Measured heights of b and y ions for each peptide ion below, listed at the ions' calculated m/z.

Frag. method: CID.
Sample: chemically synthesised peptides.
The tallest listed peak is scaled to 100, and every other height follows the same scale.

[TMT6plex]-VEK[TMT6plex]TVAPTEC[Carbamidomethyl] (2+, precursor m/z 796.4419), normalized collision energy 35
308.091; 1% (y2)
329.239; 6% (b1)
409.139; 4% (y3)
458.281; 14% (b2)
506.192; 34% (y4)
508.331; 34% (b5 2+)
543.850; 43% (b6 2+)
577.229; 17% (y5)
592.376; 4% (b7 2+)
642.900; 29% (b8 2+)
676.297; 2% (y6)
707.421; 100% (b9 2+)
777.345; 2% (y7)
815.539; 6% (b3)
916.587; 8% (b4)
1015.655; 30% (b5)
1086.692; 83% (b6)
1134.603; 5% (y8)
1263.645; 5% (y9)
1284.793; 2% (b8)
1413.835; 3% (b9)

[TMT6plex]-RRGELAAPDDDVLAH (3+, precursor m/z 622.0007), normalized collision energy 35
227.114; 4% (y2)
340.198; 1% (y3)
364.722; 2% (b4 2+)
439.266; 4% (y4)
456.782; 2% (b6 2+)
476.722; 4% (y9 2+)
492.301; 3% (b7 2+)
554.293; 3% (y5)
598.341; 10% (b9 2+)
599.394; 15% (b3)
655.854; 22% (b10 2+)
669.320; 3% (y6)
713.368; 38% (b11 2+)
762.902; 26% (b12 2+)
819.444; 39% (b13 2+)
841.521; 14% (b5)
854.963; 100% (b14 2+)

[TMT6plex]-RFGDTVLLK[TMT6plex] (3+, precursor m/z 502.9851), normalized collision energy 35
193.639; 1% (b1 2+)
295.684; 1% (b3 2+)
353.198; 100% (b4 2+)
376.276; 26% (y1)
386.271; 2% (b1)
403.722; 11% (b5 2+)
453.256; 19% (b6 2+)
489.360; 35% (y2)
509.798; 8% (b7 2+)
566.340; 9% (b8 2+)
602.444; 22% (y3)
701.512; 6% (y4)
705.388; 2% (b4)
802.560; 32% (y5)
806.436; 1% (b5)
905.504; 4% (b6)
1018.588; 2% (b7)

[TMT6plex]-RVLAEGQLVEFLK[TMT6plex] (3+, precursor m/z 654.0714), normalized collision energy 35
245.184; 1% (y2 2+)
299.716; 1% (b3 2+)
335.234; 2% (b4 2+)
376.276; 50% (y1)
386.271; 6% (b1)
399.755; 20% (b5 2+)
428.266; 4% (b6 2+)
485.340; 1% (b2)
489.360; 51% (y2)
492.295; 56% (b7 2+)
548.837; 91% (b8 2+)
581.855; 4% (y8 2+)
598.424; 76% (b3)
636.428; 63% (y3)
662.893; 100% (b10 2+)
669.461; 2% (b4)
736.427; 74% (b11 2+)
765.471; 85% (y4)
792.969; 39% (b12 2+)
798.503; 6% (b5)
855.525; 4% (b6)
864.539; 33% (y5)
977.623; 5% (y6)
983.584; 18% (b7)
1096.668; 13% (b8)
1162.703; 4% (y8)
1195.736; 5% (b9)
1324.779; 3% (b10)

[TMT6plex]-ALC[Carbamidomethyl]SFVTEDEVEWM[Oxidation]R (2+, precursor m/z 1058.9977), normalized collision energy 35
574.322; 25% (b3)
661.354; 25% (b4)
808.422; 25% (b5)
865.387; 50% (y6)
907.491; 75% (b6)
908.898; 50% (y14 2+)
1137.581; 25% (b8)
1252.608; 100% (b9)
1480.719; 50% (b11)
1609.762; 25% (b12)

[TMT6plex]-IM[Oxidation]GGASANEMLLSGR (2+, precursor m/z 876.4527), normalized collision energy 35
343.254; 100% (b1)
539.271; 50% (y10 2+)
547.311; 50% (b3)
676.381; 100% (y6)
1076.524; 50% (b9)
1077.536; 50% (y10)
1262.616; 50% (y13)
1409.651; 50% (y14)